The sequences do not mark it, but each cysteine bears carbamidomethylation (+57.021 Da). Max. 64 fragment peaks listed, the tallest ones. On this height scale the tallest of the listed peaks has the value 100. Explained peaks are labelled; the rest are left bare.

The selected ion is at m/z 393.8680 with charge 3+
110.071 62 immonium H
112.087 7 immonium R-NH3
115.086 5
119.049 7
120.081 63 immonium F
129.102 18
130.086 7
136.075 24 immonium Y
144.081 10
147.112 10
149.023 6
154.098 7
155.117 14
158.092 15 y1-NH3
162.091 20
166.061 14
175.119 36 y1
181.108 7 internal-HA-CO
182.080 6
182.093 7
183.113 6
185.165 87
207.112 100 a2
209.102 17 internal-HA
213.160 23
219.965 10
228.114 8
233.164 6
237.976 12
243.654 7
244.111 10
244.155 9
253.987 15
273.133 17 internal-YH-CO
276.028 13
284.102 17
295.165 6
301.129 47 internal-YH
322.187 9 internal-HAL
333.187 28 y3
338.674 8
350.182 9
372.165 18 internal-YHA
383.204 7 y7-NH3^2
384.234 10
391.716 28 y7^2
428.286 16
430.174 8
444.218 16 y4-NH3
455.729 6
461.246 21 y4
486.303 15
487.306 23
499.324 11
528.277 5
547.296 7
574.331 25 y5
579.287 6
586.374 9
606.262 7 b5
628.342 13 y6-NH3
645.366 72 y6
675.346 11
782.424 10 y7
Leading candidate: SFYHALQGTR
Match probability: 99%
PTMs: none
Molecular formula: C53H78N16O15
Theoretical neutral mass: 1178.5833 Da
Mass error: -0.9 ppm
Intensity explained: 56%
Observed mass: 1178.582 Da
Stretches of unproven order: S1-Y3, G8-T9

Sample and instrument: For digestion, trypsin was used. Acquired on Q Exactive with HCD.